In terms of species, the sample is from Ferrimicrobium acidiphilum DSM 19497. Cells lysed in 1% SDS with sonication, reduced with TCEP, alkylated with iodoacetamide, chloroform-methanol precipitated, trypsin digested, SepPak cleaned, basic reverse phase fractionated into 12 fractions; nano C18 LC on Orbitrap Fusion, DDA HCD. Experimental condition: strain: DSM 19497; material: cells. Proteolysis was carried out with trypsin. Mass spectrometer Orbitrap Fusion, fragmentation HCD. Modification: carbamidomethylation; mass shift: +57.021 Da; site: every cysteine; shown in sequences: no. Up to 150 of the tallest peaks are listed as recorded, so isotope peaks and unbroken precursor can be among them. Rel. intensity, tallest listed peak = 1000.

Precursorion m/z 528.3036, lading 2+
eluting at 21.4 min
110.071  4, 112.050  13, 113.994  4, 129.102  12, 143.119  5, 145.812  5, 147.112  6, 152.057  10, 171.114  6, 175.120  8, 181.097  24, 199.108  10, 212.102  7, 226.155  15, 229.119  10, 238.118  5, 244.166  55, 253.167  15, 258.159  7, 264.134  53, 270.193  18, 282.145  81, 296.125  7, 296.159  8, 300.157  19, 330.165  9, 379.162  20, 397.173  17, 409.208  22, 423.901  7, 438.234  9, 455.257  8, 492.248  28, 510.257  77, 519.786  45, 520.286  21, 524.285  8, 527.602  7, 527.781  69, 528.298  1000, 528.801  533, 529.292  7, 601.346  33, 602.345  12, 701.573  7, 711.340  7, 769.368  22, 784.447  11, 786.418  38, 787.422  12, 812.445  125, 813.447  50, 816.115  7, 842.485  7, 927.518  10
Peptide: LRPSFPNPK
Estimated confidence: 0.98
Modified residues: none
Precursor mass error: +0.3 ppm
Matched intensity: 18%
Cleavages seen: 4 of 8
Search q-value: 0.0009
Species: Ferrimicrobium acidiphilum
Neutral mass: 1054.593 Da
Explained peaks:
129.10	y1-H2O
147.11	y1
226.16	y2-H2O
244.17	y2
253.17	b2-NH3
270.19	b2
438.23	y4-NH3
455.26	y4
519.79	p-NH3^2
520.29	p-NH3^2 isotope
601.35	b5
602.35	b5 isotope
784.45	a7
786.42	y7
787.42	y7 isotope
812.45	b7
813.45	b7 isotope